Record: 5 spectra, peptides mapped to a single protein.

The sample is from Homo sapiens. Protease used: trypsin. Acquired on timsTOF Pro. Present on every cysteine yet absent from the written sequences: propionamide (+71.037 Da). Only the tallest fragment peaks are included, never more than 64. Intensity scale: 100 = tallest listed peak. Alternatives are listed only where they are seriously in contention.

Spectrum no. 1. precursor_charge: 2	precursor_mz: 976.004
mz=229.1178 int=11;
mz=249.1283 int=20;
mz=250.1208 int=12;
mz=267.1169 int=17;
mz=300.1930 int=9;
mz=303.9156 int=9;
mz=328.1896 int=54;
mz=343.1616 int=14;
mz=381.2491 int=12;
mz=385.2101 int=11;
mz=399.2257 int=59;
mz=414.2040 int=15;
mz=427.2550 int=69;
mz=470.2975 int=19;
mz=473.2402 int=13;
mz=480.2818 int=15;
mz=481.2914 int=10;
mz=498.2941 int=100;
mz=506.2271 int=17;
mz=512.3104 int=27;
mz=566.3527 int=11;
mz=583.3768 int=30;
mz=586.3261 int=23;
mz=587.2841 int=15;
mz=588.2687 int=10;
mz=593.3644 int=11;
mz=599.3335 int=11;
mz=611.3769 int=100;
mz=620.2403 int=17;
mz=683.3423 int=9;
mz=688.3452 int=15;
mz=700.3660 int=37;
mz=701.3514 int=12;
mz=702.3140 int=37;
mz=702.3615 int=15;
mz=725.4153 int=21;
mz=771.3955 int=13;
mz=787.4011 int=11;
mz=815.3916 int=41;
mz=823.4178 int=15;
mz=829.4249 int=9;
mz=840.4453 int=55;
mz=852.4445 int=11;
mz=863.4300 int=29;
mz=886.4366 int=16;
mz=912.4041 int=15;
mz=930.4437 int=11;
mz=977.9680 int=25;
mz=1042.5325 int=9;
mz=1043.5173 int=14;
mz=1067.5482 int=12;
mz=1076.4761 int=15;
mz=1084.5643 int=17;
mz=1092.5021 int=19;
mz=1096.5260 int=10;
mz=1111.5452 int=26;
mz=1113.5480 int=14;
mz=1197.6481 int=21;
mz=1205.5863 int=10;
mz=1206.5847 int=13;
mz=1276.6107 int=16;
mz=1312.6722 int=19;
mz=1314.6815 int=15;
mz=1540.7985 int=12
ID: VDIVAINDPFIDLNYMV [almost certain]
Fragment assignments:
mz=229.1178 int=11 [DI internal];
mz=249.1283 int=20 [y2];
mz=250.1208 int=12 [unknown];
mz=267.1169 int=17 [unknown];
mz=300.1930 int=9 [a3];
mz=303.9156 int=9 [unknown];
mz=328.1896 int=54 [b3];
mz=343.1616 int=14 [IND internal];
mz=381.2491 int=12 [unknown];
mz=385.2101 int=11 [unknown];
mz=399.2257 int=59 [DIVA internal];
mz=414.2040 int=15 [unknown];
mz=427.2550 int=69 [b4];
mz=470.2975 int=19 [a5];
mz=473.2402 int=13 [DPFI internal];
mz=480.2818 int=15 [b5-H2O];
mz=481.2914 int=10 [unknown];
mz=498.2941 int=100 [b5];
mz=506.2271 int=17 [DLNY internal];
mz=512.3104 int=27 [unknown];
mz=566.3527 int=11 [unknown];
mz=583.3768 int=30 [a6];
mz=586.3261 int=23 [PFIDL internal];
mz=587.2841 int=15 [unknown];
mz=588.2687 int=10 [unknown];
mz=593.3644 int=11 [b6-H2O];
mz=599.3335 int=11 [unknown];
mz=611.3769 int=100 [b6];
mz=620.2403 int=17 [unknown];
mz=683.3423 int=9 [unknown];
mz=688.3452 int=15 [unknown];
mz=700.3660 int=37 [PFIDLN internal];
mz=701.3514 int=12 [unknown];
mz=702.3140 int=37 [unknown];
mz=702.3615 int=15 [unknown];
mz=725.4153 int=21 [b7];
mz=771.3955 int=13 [unknown];
mz=787.4011 int=11 [unknown];
mz=815.3916 int=41 [unknown];
mz=823.4178 int=15 [b8-NH3];
mz=829.4249 int=9 [unknown];
mz=840.4453 int=55 [b8];
mz=852.4445 int=11 [unknown];
mz=863.4300 int=29 [unknown];
mz=886.4366 int=16 [unknown];
mz=912.4041 int=15 [unknown];
mz=930.4437 int=11 [unknown];
mz=977.9680 int=25 [unknown];
mz=1042.5325 int=9 [unknown];
mz=1043.5173 int=14 [unknown];
mz=1067.5482 int=12 [b10-NH3];
mz=1076.4761 int=15 [unknown];
mz=1084.5643 int=17 [b10];
mz=1092.5021 int=19 [unknown];
mz=1096.5260 int=10 [unknown];
mz=1111.5452 int=26 [y9];
mz=1113.5480 int=14 [unknown];
mz=1197.6481 int=21 [b11];
mz=1205.5863 int=10 [unknown];
mz=1206.5847 int=13 [unknown];
mz=1276.6107 int=16 [unknown];
mz=1312.6722 int=19 [b12];
mz=1314.6815 int=15 [unknown];
mz=1540.7985 int=12 [unknown]

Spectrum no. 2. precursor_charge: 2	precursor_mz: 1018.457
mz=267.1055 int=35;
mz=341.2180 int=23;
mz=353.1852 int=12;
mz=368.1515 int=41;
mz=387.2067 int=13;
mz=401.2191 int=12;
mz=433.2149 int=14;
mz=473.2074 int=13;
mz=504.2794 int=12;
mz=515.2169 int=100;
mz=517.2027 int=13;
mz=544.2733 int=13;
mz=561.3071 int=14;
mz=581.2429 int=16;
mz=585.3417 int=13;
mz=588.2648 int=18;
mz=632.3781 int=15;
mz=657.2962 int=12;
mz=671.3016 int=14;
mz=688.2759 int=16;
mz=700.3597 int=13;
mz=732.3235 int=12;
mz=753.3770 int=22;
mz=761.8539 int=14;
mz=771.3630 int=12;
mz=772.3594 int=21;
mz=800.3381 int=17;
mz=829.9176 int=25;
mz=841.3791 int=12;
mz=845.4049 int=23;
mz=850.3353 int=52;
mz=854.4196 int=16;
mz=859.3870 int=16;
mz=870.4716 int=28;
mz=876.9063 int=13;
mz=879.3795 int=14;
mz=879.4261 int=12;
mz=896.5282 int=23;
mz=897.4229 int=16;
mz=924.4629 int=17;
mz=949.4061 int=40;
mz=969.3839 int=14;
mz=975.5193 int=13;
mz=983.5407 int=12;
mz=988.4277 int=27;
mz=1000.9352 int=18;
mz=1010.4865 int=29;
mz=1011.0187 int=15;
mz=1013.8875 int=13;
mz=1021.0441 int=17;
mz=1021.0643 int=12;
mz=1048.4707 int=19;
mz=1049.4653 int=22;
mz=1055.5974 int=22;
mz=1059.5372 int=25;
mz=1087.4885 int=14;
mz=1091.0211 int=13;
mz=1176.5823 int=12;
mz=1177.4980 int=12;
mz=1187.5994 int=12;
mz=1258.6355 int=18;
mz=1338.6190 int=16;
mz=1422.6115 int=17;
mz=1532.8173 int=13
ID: WGDAGAEYVVESTGVFTTM(ox) [almost certain]
Fragment assignments:
mz=267.1055 int=35 [y2];
mz=341.2180 int=23 [unknown];
mz=353.1852 int=12 [unknown];
mz=368.1515 int=41 [y3];
mz=387.2067 int=13 [unknown];
mz=401.2191 int=12 [unknown];
mz=433.2149 int=14 [unknown];
mz=473.2074 int=13 [unknown];
mz=504.2794 int=12 [unknown];
mz=515.2169 int=100 [y4];
mz=517.2027 int=13 [unknown];
mz=544.2733 int=13 [unknown];
mz=561.3071 int=14 [unknown];
mz=581.2429 int=16 [unknown];
mz=585.3417 int=13 [unknown];
mz=588.2648 int=18 [unknown];
mz=632.3781 int=15 [unknown];
mz=657.2962 int=12 [unknown];
mz=671.3016 int=14 [y6];
mz=688.2759 int=16 [unknown];
mz=700.3597 int=13 [unknown];
mz=732.3235 int=12 [unknown];
mz=753.3770 int=22 [unknown];
mz=761.8539 int=14 [unknown];
mz=771.3630 int=12 [unknown];
mz=772.3594 int=21 [y7];
mz=800.3381 int=17 [unknown];
mz=829.9176 int=25 [unknown];
mz=841.3791 int=12 [y8-H2O];
mz=845.4049 int=23 [unknown];
mz=850.3353 int=52 [b8];
mz=854.4196 int=16 [unknown];
mz=859.3870 int=16 [y8];
mz=870.4716 int=28 [unknown];
mz=876.9063 int=13 [unknown];
mz=879.3795 int=14 [unknown];
mz=879.4261 int=12 [unknown];
mz=896.5282 int=23 [unknown];
mz=897.4229 int=16 [unknown];
mz=924.4629 int=17 [unknown];
mz=949.4061 int=40 [b9];
mz=969.3839 int=14 [unknown];
mz=975.5193 int=13 [unknown];
mz=983.5407 int=12 [unknown];
mz=988.4277 int=27 [y9];
mz=1000.9352 int=18 [unknown];
mz=1010.4865 int=29 [unknown];
mz=1011.0187 int=15 [unknown];
mz=1013.8875 int=13 [unknown];
mz=1021.0441 int=17 [unknown];
mz=1021.0643 int=12 [unknown];
mz=1048.4707 int=19 [b10];
mz=1049.4653 int=22 [b10 isotope];
mz=1055.5974 int=22 [unknown];
mz=1059.5372 int=25 [unknown];
mz=1087.4885 int=14 [y10];
mz=1091.0211 int=13 [unknown];
mz=1176.5823 int=12 [unknown];
mz=1177.4980 int=12 [b11];
mz=1187.5994 int=12 [unknown];
mz=1258.6355 int=18 [unknown];
mz=1338.6190 int=16 [unknown];
mz=1422.6115 int=17 [b14];
mz=1532.8173 int=13 [unknown]

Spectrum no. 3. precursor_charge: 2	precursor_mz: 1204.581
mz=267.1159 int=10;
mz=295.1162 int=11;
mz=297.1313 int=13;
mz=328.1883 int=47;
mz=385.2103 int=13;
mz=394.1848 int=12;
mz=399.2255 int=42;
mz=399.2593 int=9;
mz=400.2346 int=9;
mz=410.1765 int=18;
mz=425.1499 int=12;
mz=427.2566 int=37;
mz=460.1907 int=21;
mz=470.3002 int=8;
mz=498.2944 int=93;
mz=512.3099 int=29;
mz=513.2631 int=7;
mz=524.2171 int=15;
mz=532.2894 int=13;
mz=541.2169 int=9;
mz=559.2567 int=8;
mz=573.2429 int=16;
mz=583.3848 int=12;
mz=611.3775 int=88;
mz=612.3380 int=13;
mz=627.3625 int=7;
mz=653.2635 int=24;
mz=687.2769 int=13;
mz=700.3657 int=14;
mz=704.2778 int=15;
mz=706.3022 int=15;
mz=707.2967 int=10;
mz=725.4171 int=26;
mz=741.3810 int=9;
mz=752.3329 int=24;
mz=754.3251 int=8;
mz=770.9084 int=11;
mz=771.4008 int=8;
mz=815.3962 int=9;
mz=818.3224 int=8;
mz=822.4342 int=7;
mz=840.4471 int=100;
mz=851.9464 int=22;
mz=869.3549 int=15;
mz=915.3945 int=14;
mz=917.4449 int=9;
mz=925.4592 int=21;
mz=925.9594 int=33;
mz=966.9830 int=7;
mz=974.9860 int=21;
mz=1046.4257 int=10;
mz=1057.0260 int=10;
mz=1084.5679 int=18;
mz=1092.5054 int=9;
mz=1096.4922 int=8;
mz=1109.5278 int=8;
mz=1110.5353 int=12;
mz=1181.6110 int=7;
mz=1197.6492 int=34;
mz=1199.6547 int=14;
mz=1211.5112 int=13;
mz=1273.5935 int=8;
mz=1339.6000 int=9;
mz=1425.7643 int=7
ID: VDIVAINDPFIDLNYM(ox)VYMF [almost certain]
Fragment assignments:
mz=267.1159 int=10 [unknown];
mz=295.1162 int=11 [unknown];
mz=297.1313 int=13 [y2];
mz=328.1883 int=47 [b3];
mz=385.2103 int=13 [unknown];
mz=394.1848 int=12 [unknown];
mz=399.2255 int=42 [DIVA internal];
mz=399.2593 int=9 [a4];
mz=400.2346 int=9 [unknown];
mz=410.1765 int=18 [YM(ox)V internal];
mz=425.1499 int=12 [NYM(ox) internal];
mz=427.2566 int=37 [b4];
mz=460.1907 int=21 [y3];
mz=470.3002 int=8 [a5];
mz=498.2944 int=93 [b5];
mz=512.3099 int=29 [unknown];
mz=513.2631 int=7 [unknown];
mz=524.2171 int=15 [NYM(ox)V internal];
mz=532.2894 int=13 [unknown];
mz=541.2169 int=9 [M(ox)VYM internal];
mz=559.2567 int=8 [y4];
mz=573.2429 int=16 [YM(ox)VY internal];
mz=583.3848 int=12 [a6];
mz=611.3775 int=88 [b6];
mz=612.3380 int=13 [unknown];
mz=627.3625 int=7 [unknown];
mz=653.2635 int=24 [unknown];
mz=687.2769 int=13 [unknown];
mz=700.3657 int=14 [PFIDLN internal];
mz=704.2778 int=15 [unknown];
mz=706.3022 int=15 [y5];
mz=707.2967 int=10 [unknown];
mz=725.4171 int=26 [b7];
mz=741.3810 int=9 [unknown];
mz=752.3329 int=24 [unknown];
mz=754.3251 int=8 [unknown];
mz=770.9084 int=11 [unknown];
mz=771.4008 int=8 [unknown];
mz=815.3962 int=9 [unknown];
mz=818.3224 int=8 [unknown];
mz=822.4342 int=7 [b8-H2O];
mz=840.4471 int=100 [b8];
mz=851.9464 int=22 [unknown];
mz=869.3549 int=15 [y6];
mz=915.3945 int=14 [unknown];
mz=917.4449 int=9 [unknown];
mz=925.4592 int=21 [unknown];
mz=925.9594 int=33 [unknown];
mz=966.9830 int=7 [unknown];
mz=974.9860 int=21 [unknown];
mz=1046.4257 int=10 [unknown];
mz=1057.0260 int=10 [unknown];
mz=1084.5679 int=18 [b10];
mz=1092.5054 int=9 [unknown];
mz=1096.4922 int=8 [y8];
mz=1109.5278 int=8 [unknown];
mz=1110.5353 int=12 [unknown];
mz=1181.6110 int=7 [unknown];
mz=1197.6492 int=34 [b11];
mz=1199.6547 int=14 [unknown];
mz=1211.5112 int=13 [y9];
mz=1273.5935 int=8 [unknown];
mz=1339.6000 int=9 [unknown];
mz=1425.7643 int=7 [b13]

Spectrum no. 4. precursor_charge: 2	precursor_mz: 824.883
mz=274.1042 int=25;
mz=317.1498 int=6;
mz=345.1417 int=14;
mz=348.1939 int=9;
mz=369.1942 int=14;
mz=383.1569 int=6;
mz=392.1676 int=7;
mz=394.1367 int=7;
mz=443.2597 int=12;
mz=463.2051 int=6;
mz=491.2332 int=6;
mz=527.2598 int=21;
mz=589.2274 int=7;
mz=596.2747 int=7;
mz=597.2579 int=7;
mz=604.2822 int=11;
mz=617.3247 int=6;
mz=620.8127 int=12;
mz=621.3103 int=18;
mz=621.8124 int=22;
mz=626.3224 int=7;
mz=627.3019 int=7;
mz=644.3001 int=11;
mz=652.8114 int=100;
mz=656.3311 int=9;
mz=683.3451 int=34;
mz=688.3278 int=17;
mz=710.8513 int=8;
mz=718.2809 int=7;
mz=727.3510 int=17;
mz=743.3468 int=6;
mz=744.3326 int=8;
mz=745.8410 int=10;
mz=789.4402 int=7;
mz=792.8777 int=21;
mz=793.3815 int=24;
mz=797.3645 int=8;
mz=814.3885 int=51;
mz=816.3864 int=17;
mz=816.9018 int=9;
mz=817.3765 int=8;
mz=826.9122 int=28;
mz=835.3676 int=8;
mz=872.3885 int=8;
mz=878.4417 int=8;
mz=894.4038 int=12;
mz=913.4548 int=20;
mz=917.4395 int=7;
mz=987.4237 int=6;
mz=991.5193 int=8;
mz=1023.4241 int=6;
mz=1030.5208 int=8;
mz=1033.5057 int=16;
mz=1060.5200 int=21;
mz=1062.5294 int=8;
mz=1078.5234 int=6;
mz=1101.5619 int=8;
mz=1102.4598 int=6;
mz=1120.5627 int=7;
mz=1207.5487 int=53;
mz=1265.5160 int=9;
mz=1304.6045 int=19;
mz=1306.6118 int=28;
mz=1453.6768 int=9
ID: SADAPM(ox)FVMGVNHEK [highly likely]
Fragment assignments:
mz=274.1042 int=25 [b3];
mz=317.1498 int=6 [unknown];
mz=345.1417 int=14 [b4];
mz=348.1939 int=9 [unknown];
mz=369.1942 int=14 [unknown];
mz=383.1569 int=6 [unknown];
mz=392.1676 int=7 [unknown];
mz=394.1367 int=7 [unknown];
mz=443.2597 int=12 [unknown];
mz=463.2051 int=6 [unknown];
mz=491.2332 int=6 [PM(ox)FV internal];
mz=527.2598 int=21 [y4];
mz=589.2274 int=7 [b6];
mz=596.2747 int=7 [unknown];
mz=597.2579 int=7 [unknown];
mz=604.2822 int=11 [y10^2+];
mz=617.3247 int=6 [unknown];
mz=620.8127 int=12 [y11-CH4SO^2+];
mz=621.3103 int=18 [y11-CH4SO^2+ isotope];
mz=621.8124 int=22 [y11-CH4SO^2+ 2nd isotope];
mz=626.3224 int=7 [y5];
mz=627.3019 int=7 [unknown];
mz=644.3001 int=11 [y11-NH3^2+];
mz=652.8114 int=100 [y11^2+];
mz=656.3311 int=9 [y12-CH4SO^2+];
mz=683.3451 int=34 [y6];
mz=688.3278 int=17 [y12^2+];
mz=710.8513 int=8 [unknown];
mz=718.2809 int=7 [b7-H2O];
mz=727.3510 int=17 [unknown];
mz=743.3468 int=6 [unknown];
mz=744.3326 int=8 [unknown];
mz=745.8410 int=10 [y13^2+];
mz=789.4402 int=7 [unknown];
mz=792.8777 int=21 [prec-CH4SO^2+];
mz=793.3815 int=24 [prec-CH4SO^2+ isotope];
mz=797.3645 int=8 [y7-NH3];
mz=814.3885 int=51 [y7];
mz=816.3864 int=17 [unknown];
mz=816.9018 int=9 [unknown];
mz=817.3765 int=8 [unknown];
mz=826.9122 int=28 [unknown];
mz=835.3676 int=8 [b8];
mz=872.3885 int=8 [unknown];
mz=878.4417 int=8 [unknown];
mz=894.4038 int=12 [unknown];
mz=913.4548 int=20 [y8];
mz=917.4395 int=7 [unknown];
mz=987.4237 int=6 [unknown];
mz=991.5193 int=8 [unknown];
mz=1023.4241 int=6 [b10];
mz=1030.5208 int=8 [unknown];
mz=1033.5057 int=16 [unknown];
mz=1060.5200 int=21 [y9];
mz=1062.5294 int=8 [unknown];
mz=1078.5234 int=6 [unknown];
mz=1101.5619 int=8 [unknown];
mz=1102.4598 int=6 [unknown];
mz=1120.5627 int=7 [unknown];
mz=1207.5487 int=53 [y10];
mz=1265.5160 int=9 [unknown];
mz=1304.6045 int=19 [y11];
mz=1306.6118 int=28 [unknown];
mz=1453.6768 int=9 [unknown]

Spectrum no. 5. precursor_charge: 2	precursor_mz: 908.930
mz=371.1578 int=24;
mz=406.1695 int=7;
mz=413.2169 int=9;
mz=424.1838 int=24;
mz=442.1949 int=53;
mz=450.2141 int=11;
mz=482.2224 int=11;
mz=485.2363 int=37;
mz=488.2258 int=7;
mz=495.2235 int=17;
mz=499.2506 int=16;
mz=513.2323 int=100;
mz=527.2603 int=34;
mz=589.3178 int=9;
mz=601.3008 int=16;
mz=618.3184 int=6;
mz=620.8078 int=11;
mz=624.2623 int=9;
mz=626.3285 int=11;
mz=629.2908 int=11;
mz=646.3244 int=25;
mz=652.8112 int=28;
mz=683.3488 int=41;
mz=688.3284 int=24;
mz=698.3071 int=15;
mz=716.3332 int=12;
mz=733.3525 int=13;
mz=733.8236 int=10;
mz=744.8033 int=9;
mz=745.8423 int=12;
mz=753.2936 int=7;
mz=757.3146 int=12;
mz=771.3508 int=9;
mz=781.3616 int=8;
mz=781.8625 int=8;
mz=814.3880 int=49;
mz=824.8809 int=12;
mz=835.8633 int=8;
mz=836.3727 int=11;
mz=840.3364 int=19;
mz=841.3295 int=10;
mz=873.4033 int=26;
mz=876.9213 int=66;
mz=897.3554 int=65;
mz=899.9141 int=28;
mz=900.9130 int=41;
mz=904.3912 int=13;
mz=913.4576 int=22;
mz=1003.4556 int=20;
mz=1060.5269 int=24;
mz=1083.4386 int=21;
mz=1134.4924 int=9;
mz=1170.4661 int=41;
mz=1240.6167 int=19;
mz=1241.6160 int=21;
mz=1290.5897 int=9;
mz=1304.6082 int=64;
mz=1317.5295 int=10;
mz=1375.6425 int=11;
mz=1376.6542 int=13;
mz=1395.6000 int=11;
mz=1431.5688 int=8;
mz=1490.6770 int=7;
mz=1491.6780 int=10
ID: APSADAPM(ox)FVMGVNHEK [highly likely] / APSADAP(ox)MFVMGVNHEK [less likely]
Fragment assignments, assuming the first:
mz=371.1578 int=24 [PSAD internal];
mz=406.1695 int=7 [unknown];
mz=413.2169 int=9 [y3];
mz=424.1838 int=24 [b5-H2O];
mz=442.1949 int=53 [b5];
mz=450.2141 int=11 [unknown];
mz=482.2224 int=11 [unknown];
mz=485.2363 int=37 [a6];
mz=488.2258 int=7 [unknown];
mz=495.2235 int=17 [b6-H2O];
mz=499.2506 int=16 [unknown];
mz=513.2323 int=100 [b6];
mz=527.2603 int=34 [y4];
mz=589.3178 int=9 [unknown];
mz=601.3008 int=16 [unknown];
mz=618.3184 int=6 [unknown];
mz=620.8078 int=11 [y11-CH4SO^2+];
mz=624.2623 int=9 [unknown];
mz=626.3285 int=11 [y5];
mz=629.2908 int=11 [unknown];
mz=646.3244 int=25 [unknown];
mz=652.8112 int=28 [y11^2+];
mz=683.3488 int=41 [y6];
mz=688.3284 int=24 [y12^2+];
mz=698.3071 int=15 [unknown];
mz=716.3332 int=12 [unknown];
mz=733.3525 int=13 [unknown];
mz=733.8236 int=10 [unknown];
mz=744.8033 int=9 [unknown];
mz=745.8423 int=12 [y13^2+];
mz=753.2936 int=7 [unknown];
mz=757.3146 int=12 [b8];
mz=771.3508 int=9 [b15^2+];
mz=781.3616 int=8 [y14^2+];
mz=781.8625 int=8 [y14^2+ isotope];
mz=814.3880 int=49 [y7];
mz=824.8809 int=12 [y15^2+];
mz=835.8633 int=8 [b16^2+];
mz=836.3727 int=11 [unknown];
mz=840.3364 int=19 [unknown];
mz=841.3295 int=10 [unknown];
mz=873.4033 int=26 [y16^2+];
mz=876.9213 int=66 [prec-CH4SO^2+];
mz=897.3554 int=65 [unknown];
mz=899.9141 int=28 [prec-H2O^2+];
mz=900.9130 int=41 [unknown];
mz=904.3912 int=13 [b9];
mz=913.4576 int=22 [y8];
mz=1003.4556 int=20 [b10];
mz=1060.5269 int=24 [y9];
mz=1083.4386 int=21 [unknown];
mz=1134.4924 int=9 [b11];
mz=1170.4661 int=41 [unknown];
mz=1240.6167 int=19 [y11-CH4SO];
mz=1241.6160 int=21 [y11-CH4SO isotope];
mz=1290.5897 int=9 [b13];
mz=1304.6082 int=64 [y11];
mz=1317.5295 int=10 [unknown];
mz=1375.6425 int=11 [y12];
mz=1376.6542 int=13 [y12 isotope];
mz=1395.6000 int=11 [unknown];
mz=1431.5688 int=8 [unknown];
mz=1490.6770 int=7 [y13];
mz=1491.6780 int=10 [y13 isotope]

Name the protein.
Glyceraldehyde-3-phosphate dehydrogenase (GAPDH, P04406).

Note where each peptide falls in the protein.
VDIVAINDPFIDLNYMV (28-44), VDIVAINDPFIDLNYMVYMF (28-47), WGDAGAEYVVESTGVFTTM (87-105), APSADAPMFVMGVNHEK (123-139), SADAPMFVMGVNHEK (125-139).

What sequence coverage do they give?
Together they cover 56 out of 335 residues (17%).